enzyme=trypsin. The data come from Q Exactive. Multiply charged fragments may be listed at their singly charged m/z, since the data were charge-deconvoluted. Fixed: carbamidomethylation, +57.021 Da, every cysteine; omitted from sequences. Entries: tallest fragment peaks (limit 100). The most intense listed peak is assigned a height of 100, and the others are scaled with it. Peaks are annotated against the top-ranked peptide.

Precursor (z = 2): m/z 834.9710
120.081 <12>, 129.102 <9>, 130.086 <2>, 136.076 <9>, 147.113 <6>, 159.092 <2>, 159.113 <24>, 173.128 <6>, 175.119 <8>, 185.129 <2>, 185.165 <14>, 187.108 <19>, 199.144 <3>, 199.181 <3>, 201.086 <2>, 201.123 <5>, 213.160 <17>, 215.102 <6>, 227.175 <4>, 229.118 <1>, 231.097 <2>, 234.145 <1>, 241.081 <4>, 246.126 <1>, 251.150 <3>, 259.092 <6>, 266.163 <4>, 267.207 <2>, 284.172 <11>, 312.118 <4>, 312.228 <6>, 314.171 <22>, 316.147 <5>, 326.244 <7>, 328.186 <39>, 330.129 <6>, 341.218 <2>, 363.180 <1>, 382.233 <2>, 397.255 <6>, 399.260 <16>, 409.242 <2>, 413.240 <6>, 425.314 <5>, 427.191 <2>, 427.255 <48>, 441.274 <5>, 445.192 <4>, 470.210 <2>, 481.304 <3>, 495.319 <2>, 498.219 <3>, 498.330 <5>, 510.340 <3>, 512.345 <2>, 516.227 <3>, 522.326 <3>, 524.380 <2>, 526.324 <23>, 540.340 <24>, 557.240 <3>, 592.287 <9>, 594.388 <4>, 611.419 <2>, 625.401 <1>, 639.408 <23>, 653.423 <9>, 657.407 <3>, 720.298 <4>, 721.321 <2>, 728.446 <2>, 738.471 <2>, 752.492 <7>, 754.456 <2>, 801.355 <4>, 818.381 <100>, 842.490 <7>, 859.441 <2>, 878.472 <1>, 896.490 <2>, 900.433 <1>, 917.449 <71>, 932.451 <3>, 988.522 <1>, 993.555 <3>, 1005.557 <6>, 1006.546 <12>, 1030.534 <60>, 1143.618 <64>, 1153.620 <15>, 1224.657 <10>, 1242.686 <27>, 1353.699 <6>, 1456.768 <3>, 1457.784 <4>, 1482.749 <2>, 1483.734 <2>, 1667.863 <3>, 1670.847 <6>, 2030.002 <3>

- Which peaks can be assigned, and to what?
  y1 +R at 175.119 | y3 +GM at 363.180 | y5 +TQ at 592.287 | y7 +PE at 818.381 | y8 +V at 917.449 | y9 +I at 1030.534 | y10 +L at 1143.618 | y11 +V at 1242.686 | b2 +LV at 213.160 | b3 +D at 328.186 | b4 +V at 427.255 | b5 +V at 526.324 | b6 +L at 639.408 | b7 +I at 752.492 | y7-NH3 at 801.355 | b4-H2O at 409.242 | a2 at 185.165 | a4 at 399.260 | a5 at 498.330 | internal VD-CO at 187.108 | internal VV at 199.144 | internal LI-CO at 199.181 | internal VD at 215.102 | internal LI at 227.175 | internal ET at 231.097 | internal VVL at 312.228 | internal VDV at 314.171 | internal VLI at 326.244 | internal VDVV at 413.240 | internal VVLI at 425.314

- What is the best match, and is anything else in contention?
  {"LVDVVLIVPETQGMR": 0.99}

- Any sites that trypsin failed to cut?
  The peptide contains none.

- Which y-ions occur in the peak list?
  y1, y3, y5, y7, y8, y9, y10 and y11.

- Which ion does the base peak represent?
  m/z 818.381 represents y7, namely the last 7 residues (PETQGMR), charge 1+.

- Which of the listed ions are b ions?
  b2, b3, b4, b5, b6 and b7.